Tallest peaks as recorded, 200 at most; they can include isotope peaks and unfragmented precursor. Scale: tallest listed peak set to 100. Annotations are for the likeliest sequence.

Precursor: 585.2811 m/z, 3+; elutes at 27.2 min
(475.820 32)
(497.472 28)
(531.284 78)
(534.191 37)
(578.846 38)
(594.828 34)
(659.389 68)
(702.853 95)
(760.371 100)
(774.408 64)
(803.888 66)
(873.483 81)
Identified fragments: 531.284 y5, 659.389 y6 +K, 774.408 y7 +D, 873.483 y8 +V, 594.828 y11(2+) +SDI, 702.853 y13(2+) +ES, 760.371 y14(2+) +D, 803.888 y15(2+) +S
Interpretation: FSDESSDIVDKPATSR
Assignment confidence: high, 90%
PTMs: none
Molecular formula: C73H116N20O30
Mass error: +2.8 ppm
Intensity explained: 81%
Order not fixed by the main ion series: E4-S5, S6-I8, P12-R16

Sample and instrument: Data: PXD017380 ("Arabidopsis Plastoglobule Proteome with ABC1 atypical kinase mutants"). Biological source: Arabidopsis thaliana. Experimental condition: strain: Col-0; time: 2.5 weeks growth; medium: soil, 16 hour photoperiod. The proteins were cleaved with trypsin. The peptides were measured on Q Exactive.